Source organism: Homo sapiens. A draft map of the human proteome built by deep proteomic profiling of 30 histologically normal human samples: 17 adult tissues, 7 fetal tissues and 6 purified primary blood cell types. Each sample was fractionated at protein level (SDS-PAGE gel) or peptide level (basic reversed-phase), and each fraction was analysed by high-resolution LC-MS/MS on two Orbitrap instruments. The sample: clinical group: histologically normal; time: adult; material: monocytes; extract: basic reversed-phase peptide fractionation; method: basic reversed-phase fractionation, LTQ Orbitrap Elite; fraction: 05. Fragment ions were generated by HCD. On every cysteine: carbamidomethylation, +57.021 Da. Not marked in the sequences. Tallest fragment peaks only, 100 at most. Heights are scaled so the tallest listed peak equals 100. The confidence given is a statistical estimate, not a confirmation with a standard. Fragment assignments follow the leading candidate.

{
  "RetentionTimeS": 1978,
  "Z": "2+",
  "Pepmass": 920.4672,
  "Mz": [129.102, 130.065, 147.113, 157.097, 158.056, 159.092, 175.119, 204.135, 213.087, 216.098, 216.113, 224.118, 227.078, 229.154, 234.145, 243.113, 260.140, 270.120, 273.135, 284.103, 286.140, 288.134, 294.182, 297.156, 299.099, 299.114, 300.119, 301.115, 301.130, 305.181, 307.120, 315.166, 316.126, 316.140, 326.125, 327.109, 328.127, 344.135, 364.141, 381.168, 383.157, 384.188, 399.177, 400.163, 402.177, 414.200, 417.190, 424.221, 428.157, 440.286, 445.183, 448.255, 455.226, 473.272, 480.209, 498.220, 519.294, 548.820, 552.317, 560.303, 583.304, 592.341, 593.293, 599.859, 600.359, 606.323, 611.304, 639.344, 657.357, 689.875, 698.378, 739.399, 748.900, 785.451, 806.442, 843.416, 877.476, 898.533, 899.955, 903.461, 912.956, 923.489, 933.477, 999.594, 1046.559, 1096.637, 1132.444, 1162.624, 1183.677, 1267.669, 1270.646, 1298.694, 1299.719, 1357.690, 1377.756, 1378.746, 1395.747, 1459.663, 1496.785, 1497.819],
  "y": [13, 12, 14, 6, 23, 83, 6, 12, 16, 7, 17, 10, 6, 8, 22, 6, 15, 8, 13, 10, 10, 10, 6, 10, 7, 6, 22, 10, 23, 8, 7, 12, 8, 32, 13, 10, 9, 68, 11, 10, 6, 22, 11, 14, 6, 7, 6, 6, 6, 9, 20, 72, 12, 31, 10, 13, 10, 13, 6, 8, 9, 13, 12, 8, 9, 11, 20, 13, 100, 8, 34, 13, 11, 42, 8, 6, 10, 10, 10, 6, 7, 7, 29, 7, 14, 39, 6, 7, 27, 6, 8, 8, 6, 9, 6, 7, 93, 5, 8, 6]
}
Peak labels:
- 129.102: y1-H2O
- 147.113: y1
- 158.056: b1
- 159.092: Imm-W
- 213.087: int. PD
- 234.145: y2
- 260.140: int. WT-CO
- 286.140: int. SPT
- 288.134: int. WT
- 300.119: int. PDS
- 305.181: y3
- 316.140: a2
- 326.125: b2-H2O
- 327.109: b2-NH3
- 344.135: b2
- 417.190: a3
- 424.221: int. PSPAA
- 428.157: b3-NH3
- 440.286: int. PTIK
- 445.183: b3
- 473.272: y5
- 498.220: int. PDSPT
- 548.820: y11(2+)
- 560.303: y6
- 592.341: y12(2+)
- 611.304: int. PDSPTI
- 639.344: y7-H2O
- 657.357: y7
- 698.378: y14(2+)
- 748.900: y15(2+)
- 785.451: y8
- 898.533: y9
- 1096.637: y11
- 1183.677: y12
- 1298.694: y13
- 1395.747: y14
- 1496.785: y15
Possible identities:
1. [Carbamyl]-NWTPDSPTIKPSPAASK | 0.99
Mods: carbamylation on the N-terminus
Elemental formula: C81H126N22O27
Monoisotopic mass: 1838.9163 Da
Matched intensity: 58%
Backbone bonds with an ion: 14 of 16
Source protein: Thioredoxin-dependent peroxide reductase, mitochondrial (PRDX3, P30048)
Protein's organism: Homo sapiens